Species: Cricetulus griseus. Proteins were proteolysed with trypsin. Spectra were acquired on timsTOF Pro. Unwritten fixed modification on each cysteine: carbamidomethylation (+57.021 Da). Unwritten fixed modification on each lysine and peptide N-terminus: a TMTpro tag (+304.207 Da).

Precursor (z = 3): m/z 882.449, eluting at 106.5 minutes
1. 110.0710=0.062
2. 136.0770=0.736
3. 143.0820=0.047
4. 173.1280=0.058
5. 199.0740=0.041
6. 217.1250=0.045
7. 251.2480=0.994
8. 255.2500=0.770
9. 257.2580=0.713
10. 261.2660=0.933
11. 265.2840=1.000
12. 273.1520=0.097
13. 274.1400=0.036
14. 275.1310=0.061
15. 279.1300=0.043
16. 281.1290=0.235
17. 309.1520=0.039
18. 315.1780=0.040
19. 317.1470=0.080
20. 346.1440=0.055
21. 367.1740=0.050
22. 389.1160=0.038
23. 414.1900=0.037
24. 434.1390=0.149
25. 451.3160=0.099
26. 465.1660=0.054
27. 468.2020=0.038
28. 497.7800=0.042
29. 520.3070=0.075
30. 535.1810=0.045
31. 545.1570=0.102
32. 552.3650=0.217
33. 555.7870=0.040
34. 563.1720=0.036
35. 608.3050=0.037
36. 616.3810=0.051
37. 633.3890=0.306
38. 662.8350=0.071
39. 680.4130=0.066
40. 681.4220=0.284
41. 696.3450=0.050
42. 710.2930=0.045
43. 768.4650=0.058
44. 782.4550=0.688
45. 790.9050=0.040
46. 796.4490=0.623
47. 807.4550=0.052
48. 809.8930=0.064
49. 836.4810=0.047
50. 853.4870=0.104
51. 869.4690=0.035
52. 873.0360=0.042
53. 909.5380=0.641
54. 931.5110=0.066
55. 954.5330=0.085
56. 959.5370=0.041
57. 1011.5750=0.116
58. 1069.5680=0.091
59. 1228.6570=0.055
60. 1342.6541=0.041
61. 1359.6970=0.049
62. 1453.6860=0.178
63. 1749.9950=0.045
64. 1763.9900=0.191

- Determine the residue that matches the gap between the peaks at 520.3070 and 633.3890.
  The two peaks differ by 113.0820; this matches leucine or isoleucine (L/I), residue mass 113.0841.

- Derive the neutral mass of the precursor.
  It is 2644.325 Da, since (m/z − 1.00728) × 3 gives that value.

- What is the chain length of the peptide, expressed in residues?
  The peptide is 18 residues long.

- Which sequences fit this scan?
  NTLYLCGTDEYGTATETK 0.99

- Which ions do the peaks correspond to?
  136.0770 imm(Y), 274.1400 int. TAT, 451.3160 y1, 497.7800 y7-NH3++, 520.3070 b2, 552.3650 y2, 633.3890 b3, 681.4220 y3, 782.4550 y4, 796.4490 b4, 836.4810 y5-NH3, 853.4870 y5, 909.5380 b5, 954.5330 y6, 1011.5750 y7, 1069.5680 b6, 1342.6541 b9, 1453.6860 b10-H2O

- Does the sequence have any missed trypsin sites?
  No missed sites.

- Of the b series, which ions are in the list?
  b2, b3, b4, b5, b6 and b9.

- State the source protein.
  Methionine--tRNA ligase, cytoplasmic (Mars1, G3HW44), residues 304 to 321.

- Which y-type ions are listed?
  y1, y2, y3, y4, y5, y6 and y7.